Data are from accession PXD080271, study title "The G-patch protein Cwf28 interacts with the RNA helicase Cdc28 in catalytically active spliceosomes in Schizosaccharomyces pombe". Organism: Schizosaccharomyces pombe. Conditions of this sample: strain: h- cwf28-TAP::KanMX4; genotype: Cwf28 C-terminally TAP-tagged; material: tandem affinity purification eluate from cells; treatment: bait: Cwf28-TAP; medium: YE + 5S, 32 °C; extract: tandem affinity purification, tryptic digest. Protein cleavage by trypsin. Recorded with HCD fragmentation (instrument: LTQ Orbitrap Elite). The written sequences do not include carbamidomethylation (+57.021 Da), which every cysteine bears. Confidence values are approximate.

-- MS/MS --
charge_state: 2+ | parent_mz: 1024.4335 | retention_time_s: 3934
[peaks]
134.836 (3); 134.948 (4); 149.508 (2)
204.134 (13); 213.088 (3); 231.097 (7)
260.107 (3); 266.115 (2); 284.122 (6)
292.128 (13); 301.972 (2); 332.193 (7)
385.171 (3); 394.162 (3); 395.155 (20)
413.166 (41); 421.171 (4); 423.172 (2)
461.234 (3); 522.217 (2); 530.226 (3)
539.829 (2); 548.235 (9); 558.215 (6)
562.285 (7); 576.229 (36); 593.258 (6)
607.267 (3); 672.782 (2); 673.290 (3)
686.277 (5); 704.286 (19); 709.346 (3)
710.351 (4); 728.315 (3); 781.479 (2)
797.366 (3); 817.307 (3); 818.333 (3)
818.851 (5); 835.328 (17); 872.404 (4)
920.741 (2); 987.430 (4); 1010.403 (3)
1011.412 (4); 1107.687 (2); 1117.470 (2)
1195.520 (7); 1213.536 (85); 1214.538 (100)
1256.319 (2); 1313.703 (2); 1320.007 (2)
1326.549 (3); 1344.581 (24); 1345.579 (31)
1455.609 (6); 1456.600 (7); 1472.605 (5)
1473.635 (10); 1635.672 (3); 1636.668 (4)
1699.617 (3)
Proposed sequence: [Gln->pyro-Glu]-QATEYQMPEDYFTEQGK
Chance of being right: 99%
Modifications: cyclisation to pyroglutamate on the N-terminus | Calculated monoisotopic mass: 2046.8517 Da | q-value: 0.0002 | Protein match: Pre-mRNA-splicing factor ATP-dependent RNA helicase-like protein cdc28 (cdc28, Q10752) | Protein positions: 298-314 | Neutral mass: 2046.852 Da | Order taken from the database: Q1-T3, P8-E9, G16-K17
Peaks accounted for: 1214.538 [y10 M+1]; 1213.536 [y10]; 413.166 [b4]; 576.229 [b5]; 1345.579 [y11 M+1]; 1344.581 [y11]; 395.155 [b4-H2O]; 704.286 [b6]; 835.328 [b7]; 292.128 [internal-YQ]; 204.134 [y2]; 548.235 [a5]; 1195.520 [y10-H2O]; 1456.600 [y12-NH3 M+1]; 562.285 [y5]; 231.097 [internal-TE]; 332.193 [y3]; 284.122 [b3]; 1455.609 [y12-NH3]; 558.215 [b5-H2O]; 686.277 [b6-H2O]; 1636.668 [y13 M+1]; 421.171 [internal-EYQ]; 872.404 [y7]; 987.430 [y8]; 394.162 [internal-TEY]; 385.171 [a4]; 461.234 [y4]; 709.346 [y6]; 1326.549 [y11-H2O]; 728.315 [y12-NH3++]; 213.088 [internal-TE-H2O]; 1635.672 [y13]; 607.267 [y10++]; 260.107 [internal-QM]; 817.307 [b7-H2O]; 1699.617 [b14-NH3]; 522.217 [internal-TEYQ]; 266.115 [b3-H2O]; 672.782 [y11++]; 423.172 [internal-YQM]